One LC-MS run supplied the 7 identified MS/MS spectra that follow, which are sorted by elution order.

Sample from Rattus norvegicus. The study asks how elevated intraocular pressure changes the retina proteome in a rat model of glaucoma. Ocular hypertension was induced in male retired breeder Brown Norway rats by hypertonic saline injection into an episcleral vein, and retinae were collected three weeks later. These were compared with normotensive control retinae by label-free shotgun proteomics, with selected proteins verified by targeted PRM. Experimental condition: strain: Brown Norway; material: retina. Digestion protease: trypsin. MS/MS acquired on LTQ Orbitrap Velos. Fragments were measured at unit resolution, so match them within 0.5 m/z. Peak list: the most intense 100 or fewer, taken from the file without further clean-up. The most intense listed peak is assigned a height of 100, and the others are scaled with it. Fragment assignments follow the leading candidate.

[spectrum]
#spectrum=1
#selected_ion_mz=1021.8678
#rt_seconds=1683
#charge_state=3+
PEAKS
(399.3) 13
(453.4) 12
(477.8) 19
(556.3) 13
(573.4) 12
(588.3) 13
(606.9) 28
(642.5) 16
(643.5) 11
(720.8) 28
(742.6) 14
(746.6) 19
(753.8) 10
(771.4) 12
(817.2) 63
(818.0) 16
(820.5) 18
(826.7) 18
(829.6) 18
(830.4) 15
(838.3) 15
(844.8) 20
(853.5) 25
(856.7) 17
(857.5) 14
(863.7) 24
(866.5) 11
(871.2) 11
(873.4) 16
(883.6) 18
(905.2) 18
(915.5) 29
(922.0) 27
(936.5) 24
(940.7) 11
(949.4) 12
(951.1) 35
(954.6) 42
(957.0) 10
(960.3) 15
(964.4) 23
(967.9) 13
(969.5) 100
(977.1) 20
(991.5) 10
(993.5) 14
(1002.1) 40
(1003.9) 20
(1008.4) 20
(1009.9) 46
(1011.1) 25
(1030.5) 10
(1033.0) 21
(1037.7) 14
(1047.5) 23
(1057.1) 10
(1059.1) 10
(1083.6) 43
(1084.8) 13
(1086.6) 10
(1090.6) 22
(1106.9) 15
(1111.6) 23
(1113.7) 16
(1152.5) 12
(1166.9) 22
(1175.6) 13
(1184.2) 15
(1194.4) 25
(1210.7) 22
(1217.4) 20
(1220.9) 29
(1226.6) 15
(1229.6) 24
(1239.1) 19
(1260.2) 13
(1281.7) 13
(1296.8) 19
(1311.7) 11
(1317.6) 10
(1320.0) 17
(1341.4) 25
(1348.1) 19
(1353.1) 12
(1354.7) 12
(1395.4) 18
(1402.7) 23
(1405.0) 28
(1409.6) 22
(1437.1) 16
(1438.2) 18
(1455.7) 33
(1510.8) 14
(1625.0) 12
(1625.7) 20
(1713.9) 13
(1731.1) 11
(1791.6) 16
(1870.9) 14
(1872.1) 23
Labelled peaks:
  588.3 y5
  853.5 y7 +HQ
  954.6 y8 +T
  1083.6 y9 +E
  977.1 y17^2+
  1311.7 y23^2+
  883.6 b9
  1111.6 b11 +VE
  1210.7 b12 +V
  1510.8 b15 +NGE
  1625.0 b16 +N
  866.5 b9-NH3
  936.5 y8-H2O or y25^3+
Proposed peptide: SGLLAGDRLVEVNGENVEKETHQQVVSR [fairly high, 90%]
Modified residues: none; Share of listed intensity explained: 14%

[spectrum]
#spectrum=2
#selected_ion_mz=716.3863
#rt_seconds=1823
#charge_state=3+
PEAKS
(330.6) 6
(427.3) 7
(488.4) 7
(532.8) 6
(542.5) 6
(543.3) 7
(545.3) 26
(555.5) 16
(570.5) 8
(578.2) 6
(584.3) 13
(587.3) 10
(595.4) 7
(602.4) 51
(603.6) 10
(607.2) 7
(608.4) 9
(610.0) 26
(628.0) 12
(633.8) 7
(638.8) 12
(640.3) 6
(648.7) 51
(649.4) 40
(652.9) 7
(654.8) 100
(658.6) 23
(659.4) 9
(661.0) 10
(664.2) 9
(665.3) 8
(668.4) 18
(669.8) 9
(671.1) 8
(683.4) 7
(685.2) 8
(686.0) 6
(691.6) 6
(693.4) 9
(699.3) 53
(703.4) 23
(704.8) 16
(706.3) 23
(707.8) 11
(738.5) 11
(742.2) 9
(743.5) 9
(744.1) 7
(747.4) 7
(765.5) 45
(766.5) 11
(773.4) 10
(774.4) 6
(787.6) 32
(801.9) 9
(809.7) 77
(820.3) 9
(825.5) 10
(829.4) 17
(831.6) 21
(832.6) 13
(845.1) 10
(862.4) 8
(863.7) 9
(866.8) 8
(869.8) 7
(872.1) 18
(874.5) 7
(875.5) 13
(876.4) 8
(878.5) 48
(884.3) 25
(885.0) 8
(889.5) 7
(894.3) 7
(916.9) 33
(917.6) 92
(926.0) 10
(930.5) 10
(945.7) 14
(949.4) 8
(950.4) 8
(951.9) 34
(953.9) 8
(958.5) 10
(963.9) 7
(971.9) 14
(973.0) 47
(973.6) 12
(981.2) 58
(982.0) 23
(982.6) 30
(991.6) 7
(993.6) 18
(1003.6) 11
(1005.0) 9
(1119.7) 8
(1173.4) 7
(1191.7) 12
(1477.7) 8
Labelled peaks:
  658.6 y6
  773.4 y7 +D
  707.8 y12^2+
  809.7 y14^2+ +GF
  916.9 y16^2+ +SQ
  981.2 y17^2+ +Q
  654.8 y17^3+
  587.3 b6
  862.4 b8 +FK
  801.9 b14^2+
  545.3 y5 or b10^2+
  659.4 y6 isotope
  774.4 y7 isotope
Proposed peptide: SVQSQGFKLNVWDIGGQRK [high, 99%]
Modified residues: none; Share of listed intensity explained: 22%

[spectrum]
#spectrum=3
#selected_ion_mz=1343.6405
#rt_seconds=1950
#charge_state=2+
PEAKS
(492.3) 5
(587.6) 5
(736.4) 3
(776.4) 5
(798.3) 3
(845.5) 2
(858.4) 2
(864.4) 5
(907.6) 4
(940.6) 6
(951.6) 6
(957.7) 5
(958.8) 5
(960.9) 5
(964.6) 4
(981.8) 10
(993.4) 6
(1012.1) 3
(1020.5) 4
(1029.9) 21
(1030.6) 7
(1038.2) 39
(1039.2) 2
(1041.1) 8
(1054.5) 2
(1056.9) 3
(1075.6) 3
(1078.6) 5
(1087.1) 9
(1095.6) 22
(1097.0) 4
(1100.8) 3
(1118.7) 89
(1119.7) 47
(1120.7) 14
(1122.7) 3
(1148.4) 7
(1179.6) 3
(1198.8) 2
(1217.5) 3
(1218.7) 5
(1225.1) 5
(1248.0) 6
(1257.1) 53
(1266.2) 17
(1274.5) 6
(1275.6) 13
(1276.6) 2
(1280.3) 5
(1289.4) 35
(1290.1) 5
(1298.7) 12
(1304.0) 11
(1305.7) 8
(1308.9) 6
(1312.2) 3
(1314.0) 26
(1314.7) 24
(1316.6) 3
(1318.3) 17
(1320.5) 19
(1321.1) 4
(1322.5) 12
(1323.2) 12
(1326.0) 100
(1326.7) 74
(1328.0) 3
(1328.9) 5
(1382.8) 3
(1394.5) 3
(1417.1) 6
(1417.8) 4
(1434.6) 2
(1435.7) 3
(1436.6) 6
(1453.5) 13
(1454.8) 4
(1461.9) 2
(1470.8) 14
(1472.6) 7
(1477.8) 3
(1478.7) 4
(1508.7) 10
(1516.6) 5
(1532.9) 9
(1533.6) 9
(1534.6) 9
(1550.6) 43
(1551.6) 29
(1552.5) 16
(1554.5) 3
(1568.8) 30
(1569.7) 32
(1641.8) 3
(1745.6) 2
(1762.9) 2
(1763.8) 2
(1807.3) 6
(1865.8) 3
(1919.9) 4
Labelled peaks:
  587.6 y5
  858.4 y8 +AVT
  1118.7 y10 +PY
  1762.9 y16
  1038.2 y18^2+ +RR
  1095.6 y19^2+ +D
  1179.6 b10
  1453.5 b12 +NC[+57.0215]
  1568.8 b13 +D
  1100.8 y10-H2O
  907.6 b7-NH3
  1275.6 b11-H2O
  1435.7 b12-H2O
  1436.6 b12-NH3
  1550.6 b13-H2O
  1119.7 y10 isotope
  1569.7 b13 isotope
  1763.8 y16 isotope
Proposed peptide: GYFEDRRPSANC[+57.0215]DPYAVTEAIVR [fairly high, 90%]
Modified residues: carbamidomethylation on C12; Share of listed intensity explained: 31%

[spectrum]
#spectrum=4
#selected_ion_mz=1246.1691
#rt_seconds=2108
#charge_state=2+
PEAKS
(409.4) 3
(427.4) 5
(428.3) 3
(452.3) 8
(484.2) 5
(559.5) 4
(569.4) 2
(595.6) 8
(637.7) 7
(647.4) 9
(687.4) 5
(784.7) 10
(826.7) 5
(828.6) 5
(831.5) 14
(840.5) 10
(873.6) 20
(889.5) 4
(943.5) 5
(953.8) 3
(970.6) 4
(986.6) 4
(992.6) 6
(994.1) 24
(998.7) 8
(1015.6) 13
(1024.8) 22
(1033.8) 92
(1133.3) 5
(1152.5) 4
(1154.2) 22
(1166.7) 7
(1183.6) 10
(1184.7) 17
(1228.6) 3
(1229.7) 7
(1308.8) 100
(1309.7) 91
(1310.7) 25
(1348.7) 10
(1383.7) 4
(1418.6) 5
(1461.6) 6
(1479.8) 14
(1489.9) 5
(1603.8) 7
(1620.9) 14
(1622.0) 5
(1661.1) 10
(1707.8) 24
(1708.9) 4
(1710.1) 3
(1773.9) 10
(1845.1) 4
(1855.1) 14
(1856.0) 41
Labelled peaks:
  647.4 y5
  831.5 y7 +IA
  1308.8 y11
  1620.9 y15
  1707.8 y16 +S
  1855.1 y17 +F
  427.4 b4
  637.7 b6 +PI
  784.7 b7 +F
  1183.6 b12
  1661.1 b16
  1773.9 b17 +I
  1845.1 b18 +A
  559.5 y4-NH3
  943.5 y8-NH3
  1603.8 y15-NH3
  409.4 b4-H2O
  1166.7 b12-NH3
  1309.7 y11 isotope
  1622.0 y15 isotope
  1708.9 y16 isotope
Proposed peptide: GQKIPIFSAAGLPHNEIAAQIC[+57.0215]R [fairly high, 90%]
Modified residues: carbamidomethylation on C22; Share of listed intensity explained: 46%

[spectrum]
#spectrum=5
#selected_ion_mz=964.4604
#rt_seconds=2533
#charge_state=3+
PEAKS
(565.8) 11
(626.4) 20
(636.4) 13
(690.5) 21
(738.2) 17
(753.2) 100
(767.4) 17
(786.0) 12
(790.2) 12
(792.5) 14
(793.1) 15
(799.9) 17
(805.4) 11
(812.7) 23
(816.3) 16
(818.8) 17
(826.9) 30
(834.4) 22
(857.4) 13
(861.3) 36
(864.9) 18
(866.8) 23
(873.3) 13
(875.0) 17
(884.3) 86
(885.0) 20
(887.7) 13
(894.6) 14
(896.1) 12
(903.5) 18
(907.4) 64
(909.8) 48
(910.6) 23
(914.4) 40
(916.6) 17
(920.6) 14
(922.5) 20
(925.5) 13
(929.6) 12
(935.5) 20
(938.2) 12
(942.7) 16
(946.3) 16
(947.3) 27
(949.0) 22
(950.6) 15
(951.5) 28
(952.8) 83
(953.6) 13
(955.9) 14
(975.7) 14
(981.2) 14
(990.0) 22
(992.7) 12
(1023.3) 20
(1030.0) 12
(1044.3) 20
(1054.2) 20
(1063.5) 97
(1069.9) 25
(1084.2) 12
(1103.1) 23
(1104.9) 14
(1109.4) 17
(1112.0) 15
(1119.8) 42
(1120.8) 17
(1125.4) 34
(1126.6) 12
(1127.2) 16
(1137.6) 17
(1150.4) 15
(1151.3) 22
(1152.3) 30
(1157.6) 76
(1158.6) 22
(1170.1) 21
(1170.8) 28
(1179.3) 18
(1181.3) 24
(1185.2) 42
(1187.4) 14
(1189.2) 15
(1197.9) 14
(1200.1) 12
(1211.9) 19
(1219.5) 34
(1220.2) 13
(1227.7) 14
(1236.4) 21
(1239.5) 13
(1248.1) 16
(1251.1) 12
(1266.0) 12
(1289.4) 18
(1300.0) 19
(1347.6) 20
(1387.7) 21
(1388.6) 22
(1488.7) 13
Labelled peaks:
  753.2 y12^2+
  884.3 y14^2+ +FD
  1063.5 y18^2+
  1119.8 y19^2+ +L
  907.4 y24^3+
  767.4 b8
  1125.4 b12
  1387.7 b14 +FD
  1170.8 b22^2+
  935.5 y7 or b18^2+
  1388.6 b14 isotope
Proposed peptide: ATAGDTHLGGEDFDNRLVSHFVEEFK [fairly high, 90%]
Modified residues: none; Share of listed intensity explained: 23%

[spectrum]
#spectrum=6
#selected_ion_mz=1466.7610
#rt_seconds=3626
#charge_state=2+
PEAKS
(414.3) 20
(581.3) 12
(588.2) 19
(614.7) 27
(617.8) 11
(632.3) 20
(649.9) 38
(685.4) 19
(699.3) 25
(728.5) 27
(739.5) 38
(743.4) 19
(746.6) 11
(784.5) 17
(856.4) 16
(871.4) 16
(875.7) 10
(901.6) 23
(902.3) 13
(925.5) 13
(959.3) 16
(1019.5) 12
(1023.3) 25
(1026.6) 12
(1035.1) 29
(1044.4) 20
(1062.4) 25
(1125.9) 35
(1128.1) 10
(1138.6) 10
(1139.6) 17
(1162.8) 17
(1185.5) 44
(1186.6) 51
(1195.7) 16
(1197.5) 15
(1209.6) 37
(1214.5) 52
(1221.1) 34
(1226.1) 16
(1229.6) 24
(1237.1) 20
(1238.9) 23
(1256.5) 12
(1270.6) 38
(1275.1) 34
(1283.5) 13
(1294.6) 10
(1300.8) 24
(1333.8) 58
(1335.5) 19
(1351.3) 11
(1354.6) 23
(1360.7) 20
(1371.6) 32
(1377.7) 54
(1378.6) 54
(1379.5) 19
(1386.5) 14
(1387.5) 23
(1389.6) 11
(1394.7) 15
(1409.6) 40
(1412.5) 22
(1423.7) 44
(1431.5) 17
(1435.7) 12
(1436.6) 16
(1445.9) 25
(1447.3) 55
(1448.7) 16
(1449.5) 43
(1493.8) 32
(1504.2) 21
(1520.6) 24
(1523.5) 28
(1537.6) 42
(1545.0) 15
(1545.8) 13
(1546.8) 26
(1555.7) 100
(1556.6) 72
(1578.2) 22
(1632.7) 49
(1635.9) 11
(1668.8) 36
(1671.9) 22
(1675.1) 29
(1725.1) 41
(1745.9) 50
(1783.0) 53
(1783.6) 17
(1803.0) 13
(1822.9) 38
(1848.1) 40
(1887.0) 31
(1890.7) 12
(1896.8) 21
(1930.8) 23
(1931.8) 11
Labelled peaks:
  699.3 y8
  1300.8 y14
  1371.6 y15 +A
  1555.7 y17 +PS
  1668.8 y18 +L
  1783.0 y19 +N
  746.6 b7
  1377.7 b13
  1632.7 b16 +PSA
  1803.0 b18 +GL
  1354.6 y15-NH3
  728.5 b7-H2O
  1019.5 b10-H2O
  1360.7 b13-NH3
  1671.9 b17-H2O
  1378.6 b13 isotope
  1556.6 y17 isotope
Proposed peptide: FSAVLVEPPPLNLPSAGLSSQELSGPGDGP [fairly high, 90%]
Modified residues: none; Share of listed intensity explained: 24%

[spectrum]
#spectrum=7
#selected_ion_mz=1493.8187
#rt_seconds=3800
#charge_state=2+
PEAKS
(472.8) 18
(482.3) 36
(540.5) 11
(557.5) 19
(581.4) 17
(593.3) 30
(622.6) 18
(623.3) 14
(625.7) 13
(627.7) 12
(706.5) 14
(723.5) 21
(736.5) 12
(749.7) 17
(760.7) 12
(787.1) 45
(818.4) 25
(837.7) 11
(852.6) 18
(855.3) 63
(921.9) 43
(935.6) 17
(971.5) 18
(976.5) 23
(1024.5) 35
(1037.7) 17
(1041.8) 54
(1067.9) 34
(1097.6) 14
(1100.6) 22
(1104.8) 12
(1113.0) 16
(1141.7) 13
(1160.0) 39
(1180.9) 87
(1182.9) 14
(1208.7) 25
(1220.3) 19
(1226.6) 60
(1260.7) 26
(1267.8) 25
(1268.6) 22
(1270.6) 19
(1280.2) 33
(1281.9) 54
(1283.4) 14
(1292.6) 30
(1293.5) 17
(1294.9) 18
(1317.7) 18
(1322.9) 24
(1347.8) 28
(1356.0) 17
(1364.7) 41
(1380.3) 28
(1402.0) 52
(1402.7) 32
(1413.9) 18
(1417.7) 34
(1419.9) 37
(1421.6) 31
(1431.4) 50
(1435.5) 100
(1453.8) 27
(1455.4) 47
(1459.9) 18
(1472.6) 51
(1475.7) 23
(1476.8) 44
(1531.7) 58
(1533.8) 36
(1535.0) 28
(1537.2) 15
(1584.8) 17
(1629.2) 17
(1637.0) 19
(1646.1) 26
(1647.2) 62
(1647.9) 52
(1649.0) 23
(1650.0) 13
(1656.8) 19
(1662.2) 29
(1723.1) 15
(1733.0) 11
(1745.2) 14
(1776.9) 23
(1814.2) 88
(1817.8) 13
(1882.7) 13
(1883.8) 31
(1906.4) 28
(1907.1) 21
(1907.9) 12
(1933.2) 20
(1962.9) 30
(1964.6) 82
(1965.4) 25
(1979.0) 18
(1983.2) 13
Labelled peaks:
  935.6 y8
  1476.8 y13
  1533.8 y14 +G
  1647.2 y15 +L
  1962.9 y19
  1180.9 y23^2+
  1402.0 y27^2+
  1024.5 b10
  1453.8 b15
  1208.7 b13-NH3
  1535.0 y14 isotope
Proposed peptide: AITDIINIGIGGSDLGPLMVTEALKPYSK [fairly high, 90%]
Modified residues: none; Share of listed intensity explained: 16%